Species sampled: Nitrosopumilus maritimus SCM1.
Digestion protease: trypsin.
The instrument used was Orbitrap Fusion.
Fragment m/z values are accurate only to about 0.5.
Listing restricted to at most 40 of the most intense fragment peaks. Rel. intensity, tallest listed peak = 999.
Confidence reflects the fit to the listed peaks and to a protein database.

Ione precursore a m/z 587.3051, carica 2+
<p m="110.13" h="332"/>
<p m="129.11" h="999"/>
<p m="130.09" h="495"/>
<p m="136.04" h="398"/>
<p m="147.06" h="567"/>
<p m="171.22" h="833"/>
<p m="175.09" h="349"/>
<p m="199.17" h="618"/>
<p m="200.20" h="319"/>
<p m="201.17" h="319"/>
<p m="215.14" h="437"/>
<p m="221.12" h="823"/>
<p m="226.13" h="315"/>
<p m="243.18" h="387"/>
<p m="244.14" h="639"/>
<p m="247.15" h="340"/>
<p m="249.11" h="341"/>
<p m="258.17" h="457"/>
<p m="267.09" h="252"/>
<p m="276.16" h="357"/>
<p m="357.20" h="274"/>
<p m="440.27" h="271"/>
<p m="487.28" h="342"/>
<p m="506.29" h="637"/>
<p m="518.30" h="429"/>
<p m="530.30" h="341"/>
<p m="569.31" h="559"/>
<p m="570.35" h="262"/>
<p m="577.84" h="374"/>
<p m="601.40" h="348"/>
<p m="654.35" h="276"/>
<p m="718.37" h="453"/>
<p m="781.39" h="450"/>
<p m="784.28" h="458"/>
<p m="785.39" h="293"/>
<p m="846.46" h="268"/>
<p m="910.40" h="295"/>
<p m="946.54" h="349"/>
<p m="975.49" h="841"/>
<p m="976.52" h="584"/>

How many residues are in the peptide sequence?
The peptide has 10 residues.

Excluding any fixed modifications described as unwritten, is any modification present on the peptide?
No, nothing to report.

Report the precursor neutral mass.
With 1.00728 as the proton mass, (m/z − 1.00728) × 2 = 1172.596 Da.

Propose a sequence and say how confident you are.
VVEQAELEEK
Chance of being right: 0.99
Next best: none

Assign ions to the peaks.
y1: 147.06
y2: 276.16
y4: 518.30
y6: 718.37
y7: 846.46
y8: 975.49
b2: 199.17
y1-H2O: 129.11
a2: 171.22
y8 iso1: 976.52

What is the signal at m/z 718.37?
The signal at m/z 718.37 corresponds to y6, namely the last 6 residues (AELEEK), charge 1+.

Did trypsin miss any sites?
Zero.

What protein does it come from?
Chromosome segregation ATPase-like protein (Nmar_1075, A9A4J3), residues 196 to 205.